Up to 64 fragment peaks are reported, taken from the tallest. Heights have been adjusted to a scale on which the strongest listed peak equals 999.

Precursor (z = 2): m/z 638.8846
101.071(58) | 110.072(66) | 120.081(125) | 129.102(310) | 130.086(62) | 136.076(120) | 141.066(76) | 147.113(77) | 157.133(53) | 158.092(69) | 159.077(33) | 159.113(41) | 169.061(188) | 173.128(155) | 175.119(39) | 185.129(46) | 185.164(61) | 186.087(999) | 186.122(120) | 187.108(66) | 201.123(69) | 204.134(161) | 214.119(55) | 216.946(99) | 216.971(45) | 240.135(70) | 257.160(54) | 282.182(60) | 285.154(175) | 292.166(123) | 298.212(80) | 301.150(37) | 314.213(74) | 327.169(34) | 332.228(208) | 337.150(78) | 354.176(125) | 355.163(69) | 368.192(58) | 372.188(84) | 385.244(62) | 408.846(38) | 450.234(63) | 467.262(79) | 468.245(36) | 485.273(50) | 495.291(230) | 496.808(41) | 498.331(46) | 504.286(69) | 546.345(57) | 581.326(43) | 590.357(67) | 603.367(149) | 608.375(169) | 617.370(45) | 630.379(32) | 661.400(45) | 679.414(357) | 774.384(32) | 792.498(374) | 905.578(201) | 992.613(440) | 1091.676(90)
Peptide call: ANVSLLALYKGK
Chance of being right: 0.99
Next best: none
Modified residues: none
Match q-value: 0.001
Protein: Small ribosomal subunit protein uS12 (Rps23, P62267)
Residues: 126-137
Species: Mus musculus
Order not shown by the fragments: none
What each peak is: {"y1-H2O": 129.102, "y1-NH3": 130.086, "imm. Y": 136.076, "y1": 147.113, "internal-LA-CO": 157.133, "a2": 158.092, "b2-NH3": 169.061, "internal-SL-CO": 173.128, "internal-LA": 185.129, "b2": 186.087, "y2-H2O": 186.122, "y2-NH3": 187.108, "internal-SL": 201.123, "y2": 204.134, "internal-NV": 214.119, "a3": 257.160, "b3": 285.154, "internal-YK": 292.166, "internal-LLA": 298.212, "internal-NVS": 301.150, "y3": 332.228, "b4-H2O": 354.176, "b4-NH3": 355.163, "b4": 372.188, "internal-SLLA": 385.244, "b5-H2O": 467.262, "b5-NH3": 468.245, "b5": 485.273, "y4": 495.291, "y9(2+)": 496.808, "y10(2+)": 546.345, "b6-NH3": 581.326, "y11(2+)": 603.367, "y5": 608.375, "prec-NH3(2+)": 630.379, "y6": 679.414, "y7": 792.498, "y8": 905.578, "y9": 992.613, "y10": 1091.676}

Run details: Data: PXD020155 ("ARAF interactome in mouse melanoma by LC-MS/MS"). The origin of the sample is Mus musculus. Conditions of this sample: strain: NRAS-mutated mouse melanoma cells; material: cultured melanoma cells; medium: HAM F-12 with 10% fetal bovine serum; extract: anti-ARAF immunoprecipitation, on-bead tryptic digest. The protein sample was treated with trypsin for digestion. Precursors were fragmented using HCD; instrument: Q Exactive HF-X.